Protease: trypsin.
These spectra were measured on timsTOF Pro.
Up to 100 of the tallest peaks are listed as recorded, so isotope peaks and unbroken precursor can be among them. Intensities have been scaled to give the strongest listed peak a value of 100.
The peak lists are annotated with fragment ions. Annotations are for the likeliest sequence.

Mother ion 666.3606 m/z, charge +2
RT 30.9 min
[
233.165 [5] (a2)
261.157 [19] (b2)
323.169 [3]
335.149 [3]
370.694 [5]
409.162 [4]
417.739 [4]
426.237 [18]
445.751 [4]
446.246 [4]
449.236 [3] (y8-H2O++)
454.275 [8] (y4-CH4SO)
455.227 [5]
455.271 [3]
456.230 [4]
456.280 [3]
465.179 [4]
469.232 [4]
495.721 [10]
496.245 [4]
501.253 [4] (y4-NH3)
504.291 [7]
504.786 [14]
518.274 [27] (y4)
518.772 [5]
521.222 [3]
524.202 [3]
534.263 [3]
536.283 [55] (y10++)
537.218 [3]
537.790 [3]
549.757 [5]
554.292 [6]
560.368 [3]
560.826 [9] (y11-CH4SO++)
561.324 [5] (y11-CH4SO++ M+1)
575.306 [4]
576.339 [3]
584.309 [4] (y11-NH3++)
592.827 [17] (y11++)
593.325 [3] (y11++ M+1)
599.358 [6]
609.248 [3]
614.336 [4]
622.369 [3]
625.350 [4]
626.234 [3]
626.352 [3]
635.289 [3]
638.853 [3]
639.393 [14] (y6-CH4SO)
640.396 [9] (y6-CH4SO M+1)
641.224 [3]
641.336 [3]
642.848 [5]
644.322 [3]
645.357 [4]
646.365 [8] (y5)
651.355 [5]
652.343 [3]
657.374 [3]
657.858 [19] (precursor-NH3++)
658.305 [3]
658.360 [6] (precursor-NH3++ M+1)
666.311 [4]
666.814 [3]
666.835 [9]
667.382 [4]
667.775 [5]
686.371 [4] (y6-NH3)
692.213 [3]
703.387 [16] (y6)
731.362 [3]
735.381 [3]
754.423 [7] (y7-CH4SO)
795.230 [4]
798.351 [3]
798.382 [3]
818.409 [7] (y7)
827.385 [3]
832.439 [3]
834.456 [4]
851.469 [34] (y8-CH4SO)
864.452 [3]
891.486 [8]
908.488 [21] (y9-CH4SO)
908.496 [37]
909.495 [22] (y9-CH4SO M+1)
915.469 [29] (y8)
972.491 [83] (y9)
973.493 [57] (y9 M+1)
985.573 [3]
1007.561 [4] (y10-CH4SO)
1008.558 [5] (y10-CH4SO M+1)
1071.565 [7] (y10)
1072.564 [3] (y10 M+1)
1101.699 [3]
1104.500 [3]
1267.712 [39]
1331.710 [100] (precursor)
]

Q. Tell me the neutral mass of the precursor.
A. Neutral mass: 1330.707 Da; formula: (m/z − 1.00728) × 2.

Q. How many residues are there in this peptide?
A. 12 residues in total.

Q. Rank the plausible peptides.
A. FLVGPDGKPVM[+15.9949]R
Estimated probability: 99%

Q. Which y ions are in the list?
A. y4, y5, y6, y7, y8, y9, y10 and y11.